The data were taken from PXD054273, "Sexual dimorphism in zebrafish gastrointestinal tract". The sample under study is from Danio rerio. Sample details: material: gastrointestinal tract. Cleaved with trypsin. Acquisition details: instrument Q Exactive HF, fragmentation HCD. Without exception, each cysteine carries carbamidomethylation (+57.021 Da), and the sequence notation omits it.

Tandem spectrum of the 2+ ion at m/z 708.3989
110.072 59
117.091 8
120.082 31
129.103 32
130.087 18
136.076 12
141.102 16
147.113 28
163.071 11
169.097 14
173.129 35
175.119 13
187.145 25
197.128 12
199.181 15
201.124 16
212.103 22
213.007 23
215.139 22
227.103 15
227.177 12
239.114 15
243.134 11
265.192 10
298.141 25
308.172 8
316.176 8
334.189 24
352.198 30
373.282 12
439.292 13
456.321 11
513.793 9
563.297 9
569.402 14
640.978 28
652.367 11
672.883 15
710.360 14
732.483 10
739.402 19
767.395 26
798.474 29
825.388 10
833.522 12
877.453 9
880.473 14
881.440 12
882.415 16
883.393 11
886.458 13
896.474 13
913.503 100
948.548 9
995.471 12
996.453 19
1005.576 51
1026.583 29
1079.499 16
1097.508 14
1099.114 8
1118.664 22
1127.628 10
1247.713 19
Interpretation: APELGDTVFVVLR
How sure: 99%
Calculated monoisotopic mass: 1414.7820 Da; Precursor error: +0.9 ppm; Share of listed intensity explained: 20%; Bonds covered: 8 of 12; Source protein: Elongation of very long chain fatty acids protein (zgc:110070, Q6DGW0); Protein's organism: Danio rerio; Neutral mass: 1414.783 Da
Fragment assignments: 1005.58 -> y9; 120.08 -> Imm-F; 298.14 -> b3; 1118.66 -> y10; 1247.71 -> y11; 141.10 -> a2; 672.88 -> y12++; 169.10 -> b2; 175.12 -> y1; 833.52 -> y7; 732.48 -> y6; 948.55 -> y8